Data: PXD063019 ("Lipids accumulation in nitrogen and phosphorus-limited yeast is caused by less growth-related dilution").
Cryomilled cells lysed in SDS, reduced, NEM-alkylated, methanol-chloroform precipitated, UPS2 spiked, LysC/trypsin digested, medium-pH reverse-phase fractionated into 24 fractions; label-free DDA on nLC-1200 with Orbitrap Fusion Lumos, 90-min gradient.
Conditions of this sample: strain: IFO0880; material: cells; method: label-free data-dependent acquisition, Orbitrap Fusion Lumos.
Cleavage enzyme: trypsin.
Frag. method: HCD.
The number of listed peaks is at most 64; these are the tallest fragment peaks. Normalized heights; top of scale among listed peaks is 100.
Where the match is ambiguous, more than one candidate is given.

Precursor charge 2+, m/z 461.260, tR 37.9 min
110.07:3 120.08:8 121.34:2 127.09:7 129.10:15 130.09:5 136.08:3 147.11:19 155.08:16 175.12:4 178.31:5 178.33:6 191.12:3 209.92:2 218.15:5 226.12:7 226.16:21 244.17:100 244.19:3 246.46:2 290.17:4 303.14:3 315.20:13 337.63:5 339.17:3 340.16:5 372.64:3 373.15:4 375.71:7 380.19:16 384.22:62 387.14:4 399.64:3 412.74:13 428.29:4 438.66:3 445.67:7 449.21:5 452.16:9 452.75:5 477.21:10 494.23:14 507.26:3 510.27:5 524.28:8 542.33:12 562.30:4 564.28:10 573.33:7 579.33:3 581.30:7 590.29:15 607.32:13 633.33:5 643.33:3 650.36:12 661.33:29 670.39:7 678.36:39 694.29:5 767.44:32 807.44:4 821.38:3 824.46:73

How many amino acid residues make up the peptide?
9 residues in total.

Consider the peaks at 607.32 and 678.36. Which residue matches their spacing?
gap=71.04; residue=alanine (A); residue mass=71.04

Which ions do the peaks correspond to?
- 110.07: immonium H
- 129.10: y1-H2O
- 130.09: y1-NH3
- 147.11: y1
- 226.16: y2-H2O
- 244.17: y2
- 315.20: y3
- 428.29: y4
- 452.75: parent-NH3 2+
- 494.23: b5
- 579.33: a6
- 607.32: b6
- 650.36: a7
- 678.36: b7

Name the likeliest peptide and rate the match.
1) DAHVAIAPK, 95%

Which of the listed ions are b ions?
b5, b6 and b7.

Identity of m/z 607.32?
The ion observed at m/z 607.32 is b6. It represents the first 6 residues (DAHVAI), charge 1+.